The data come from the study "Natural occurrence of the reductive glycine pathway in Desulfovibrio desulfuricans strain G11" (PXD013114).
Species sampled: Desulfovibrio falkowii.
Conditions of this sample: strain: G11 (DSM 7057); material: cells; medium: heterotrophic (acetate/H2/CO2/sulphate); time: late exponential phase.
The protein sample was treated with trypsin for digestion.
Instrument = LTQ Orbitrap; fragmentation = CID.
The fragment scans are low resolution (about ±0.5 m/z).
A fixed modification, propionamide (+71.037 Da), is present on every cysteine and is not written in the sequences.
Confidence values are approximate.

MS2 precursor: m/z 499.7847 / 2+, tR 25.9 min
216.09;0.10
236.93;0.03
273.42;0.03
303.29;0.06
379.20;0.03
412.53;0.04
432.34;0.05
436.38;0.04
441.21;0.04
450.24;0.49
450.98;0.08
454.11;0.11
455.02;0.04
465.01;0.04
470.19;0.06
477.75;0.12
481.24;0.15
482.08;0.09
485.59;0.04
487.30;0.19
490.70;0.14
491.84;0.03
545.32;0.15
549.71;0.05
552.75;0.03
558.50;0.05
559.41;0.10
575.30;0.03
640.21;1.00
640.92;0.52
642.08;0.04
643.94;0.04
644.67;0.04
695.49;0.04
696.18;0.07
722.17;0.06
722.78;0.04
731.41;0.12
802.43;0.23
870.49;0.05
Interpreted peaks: 303.29 (y2 +QR); 432.34 (y3 +E); 545.32 (y4 +I); 731.41 (y6 +SV); 802.43 (y7 +A); 450.24 (y8++ +P); 454.11 (b5); 436.38 (b5-H2O); 490.70 (precursor-H2O++); 455.02 (b5 13C)
Rank 1: VPASVIEQR, probability 0.99
Mass error: -0.8 ppm; Organism: Desulfovibrio falkowii; Measured neutral mass: 997.555 Da; Residues the ladder does not order: S4-V5, Q8-R9